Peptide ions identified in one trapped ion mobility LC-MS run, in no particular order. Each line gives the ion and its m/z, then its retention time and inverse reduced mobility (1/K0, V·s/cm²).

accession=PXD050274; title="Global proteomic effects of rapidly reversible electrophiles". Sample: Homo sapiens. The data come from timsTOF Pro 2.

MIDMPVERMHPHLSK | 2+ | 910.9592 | 26.5 min | 1.129
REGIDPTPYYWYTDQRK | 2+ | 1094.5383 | 30.3 min | 1.192
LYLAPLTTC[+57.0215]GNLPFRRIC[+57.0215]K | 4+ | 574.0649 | 36.4 min | 0.865
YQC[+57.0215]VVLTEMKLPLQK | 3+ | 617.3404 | 37.6 min | 0.927
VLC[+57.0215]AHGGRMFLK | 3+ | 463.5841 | 22.8 min | 0.806
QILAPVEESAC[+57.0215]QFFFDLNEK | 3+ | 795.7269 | 50.2 min | 1.030
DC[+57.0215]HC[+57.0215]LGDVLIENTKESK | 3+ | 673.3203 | 28.3 min | 0.942
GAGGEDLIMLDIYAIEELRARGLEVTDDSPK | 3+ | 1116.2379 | 50.5 min | 1.254
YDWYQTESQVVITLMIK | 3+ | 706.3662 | 52.1 min | 0.937
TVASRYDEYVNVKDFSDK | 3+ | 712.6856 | 28.6 min | 0.957
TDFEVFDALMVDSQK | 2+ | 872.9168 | 46.2 min | 1.135
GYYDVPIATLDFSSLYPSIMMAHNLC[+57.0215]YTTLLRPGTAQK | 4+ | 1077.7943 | 52.2 min | 1.184
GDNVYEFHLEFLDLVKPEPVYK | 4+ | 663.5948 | 45.2 min | 0.954
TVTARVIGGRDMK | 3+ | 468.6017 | 18.6 min | 0.783
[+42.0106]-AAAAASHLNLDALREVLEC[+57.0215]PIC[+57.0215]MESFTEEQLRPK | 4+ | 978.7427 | 51.5 min | 1.144
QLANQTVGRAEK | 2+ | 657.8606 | 15.3 min | 0.945
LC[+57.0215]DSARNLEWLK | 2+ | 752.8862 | 30.6 min | 1.052
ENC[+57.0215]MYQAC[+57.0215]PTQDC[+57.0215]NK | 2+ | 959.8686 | 20.4 min | 1.084
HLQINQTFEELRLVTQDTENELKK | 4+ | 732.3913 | 40.9 min | 0.950
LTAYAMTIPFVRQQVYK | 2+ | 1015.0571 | 39.1 min | 1.241
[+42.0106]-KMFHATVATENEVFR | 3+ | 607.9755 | 33.5 min | 0.907
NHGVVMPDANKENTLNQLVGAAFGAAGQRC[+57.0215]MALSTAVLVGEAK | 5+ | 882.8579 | 46.1 min | 1.112
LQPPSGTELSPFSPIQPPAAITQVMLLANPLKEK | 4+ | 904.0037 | 53.7 min | 1.130
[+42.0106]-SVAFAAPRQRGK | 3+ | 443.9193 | 22.4 min | 0.750
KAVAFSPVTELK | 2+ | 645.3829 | 28.5 min | 0.975
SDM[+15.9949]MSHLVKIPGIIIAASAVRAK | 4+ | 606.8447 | 38.4 min | 0.918
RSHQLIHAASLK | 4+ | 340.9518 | 16.1 min | 0.729
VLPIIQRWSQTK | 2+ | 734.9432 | 34.4 min | 1.047
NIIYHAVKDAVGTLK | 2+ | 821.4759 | 32.0 min | 1.114
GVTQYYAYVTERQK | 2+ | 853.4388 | 28.9 min | 1.137
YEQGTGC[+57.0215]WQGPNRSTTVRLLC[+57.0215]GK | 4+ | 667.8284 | 28.3 min | 0.918
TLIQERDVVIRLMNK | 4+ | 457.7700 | 34.5 min | 0.780
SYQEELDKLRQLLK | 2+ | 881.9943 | 39.9 min | 1.157
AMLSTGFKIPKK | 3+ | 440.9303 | 25.8 min | 0.749
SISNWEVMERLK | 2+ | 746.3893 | 32.8 min | 1.044
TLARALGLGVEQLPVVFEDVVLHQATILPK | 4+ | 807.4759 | 54.9 min | 1.042
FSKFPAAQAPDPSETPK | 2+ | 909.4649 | 25.5 min | 1.146
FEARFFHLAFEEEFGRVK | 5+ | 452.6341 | 38.8 min | 0.783
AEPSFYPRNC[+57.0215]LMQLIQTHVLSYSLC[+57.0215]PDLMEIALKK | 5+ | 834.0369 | 50.8 min | 1.023
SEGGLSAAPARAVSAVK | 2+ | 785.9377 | 24.4 min | 1.058
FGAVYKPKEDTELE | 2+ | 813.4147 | 25.4 min | 1.094
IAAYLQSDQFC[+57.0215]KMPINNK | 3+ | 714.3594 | 31.7 min | 0.924
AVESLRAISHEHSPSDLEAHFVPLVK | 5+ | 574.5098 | 32.6 min | 0.914
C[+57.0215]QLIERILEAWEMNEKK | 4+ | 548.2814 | 46.3 min | 0.797
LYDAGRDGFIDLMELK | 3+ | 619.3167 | 42.6 min | 0.857
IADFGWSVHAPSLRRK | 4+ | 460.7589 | 29.3 min | 0.815
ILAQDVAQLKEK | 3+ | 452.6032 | 25.4 min | 0.761
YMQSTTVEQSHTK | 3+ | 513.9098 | 15.8 min | 0.792
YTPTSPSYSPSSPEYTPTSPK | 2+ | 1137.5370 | 26.7 min | 1.216
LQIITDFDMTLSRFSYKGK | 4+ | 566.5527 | 43.8 min | 0.827